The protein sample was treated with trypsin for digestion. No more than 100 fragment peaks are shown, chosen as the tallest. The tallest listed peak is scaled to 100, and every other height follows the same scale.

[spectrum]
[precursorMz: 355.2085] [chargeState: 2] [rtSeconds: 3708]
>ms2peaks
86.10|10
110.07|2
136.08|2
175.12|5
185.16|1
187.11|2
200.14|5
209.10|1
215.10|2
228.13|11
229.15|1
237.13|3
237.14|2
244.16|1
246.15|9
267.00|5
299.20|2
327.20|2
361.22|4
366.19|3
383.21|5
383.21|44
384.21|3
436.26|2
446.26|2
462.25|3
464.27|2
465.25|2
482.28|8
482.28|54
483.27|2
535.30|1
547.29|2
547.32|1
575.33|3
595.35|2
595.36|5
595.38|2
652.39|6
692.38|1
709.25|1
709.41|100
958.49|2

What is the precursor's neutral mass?
708.402 Da, which is the difference m/z − 1.00728 multiplied by 2.

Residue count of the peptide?
7 residues in total.

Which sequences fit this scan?
- GGIVHAR (99%)

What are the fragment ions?
immonium L/I 86.10
immonium H 110.07
y1+ 175.12
a3+ 200.14
b3+ 228.13
y2+ 246.15
b4+ 327.20
y3-NH3+ 366.19
y3+ 383.21
a5+ 436.26
b5-H2O+ 446.26
b5+ 464.27
y4-NH3+ 465.25
y4+ 482.28
b6+ 535.30
y5+ 595.36
y6+ 652.39
p+ 709.41